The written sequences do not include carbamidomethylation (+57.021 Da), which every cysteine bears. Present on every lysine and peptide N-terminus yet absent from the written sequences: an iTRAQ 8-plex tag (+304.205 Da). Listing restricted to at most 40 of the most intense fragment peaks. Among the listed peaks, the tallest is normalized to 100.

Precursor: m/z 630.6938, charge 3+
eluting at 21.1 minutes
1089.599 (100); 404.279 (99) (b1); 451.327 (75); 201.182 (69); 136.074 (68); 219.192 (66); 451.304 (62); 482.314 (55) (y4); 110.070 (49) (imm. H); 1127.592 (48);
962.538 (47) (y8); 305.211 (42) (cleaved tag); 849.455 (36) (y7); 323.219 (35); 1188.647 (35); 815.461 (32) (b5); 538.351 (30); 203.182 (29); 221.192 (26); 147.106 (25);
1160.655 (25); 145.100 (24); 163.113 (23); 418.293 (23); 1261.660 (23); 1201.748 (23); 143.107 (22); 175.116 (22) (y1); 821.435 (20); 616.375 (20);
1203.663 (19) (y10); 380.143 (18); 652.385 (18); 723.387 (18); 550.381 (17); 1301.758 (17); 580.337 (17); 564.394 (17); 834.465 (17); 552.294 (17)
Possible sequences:
1. VPDAQIITEHPPIR 99%
Error: -4.3 ppm
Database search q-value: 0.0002
Protein: Pyrophosphate--fructose 6-phosphate 1-phosphotransferase subunit alpha (PFP-ALPHA, A0A445B0R4)
Taxon: Arachis hypogaea
Neutral mass: 1889.060 Da
Order taken from the database: P2-A4, T8-H10, P11-I13

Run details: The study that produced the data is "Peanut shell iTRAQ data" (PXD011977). Sample from Arachis hypogaea. Experimental condition: run type: fraction series; material: shell; extract: high-pH reversed-phase peptide fraction; itraq channels: mixed treatment conditions. The peptides come from proteins digested with trypsin. Note that the instrument was TripleTOF 5600.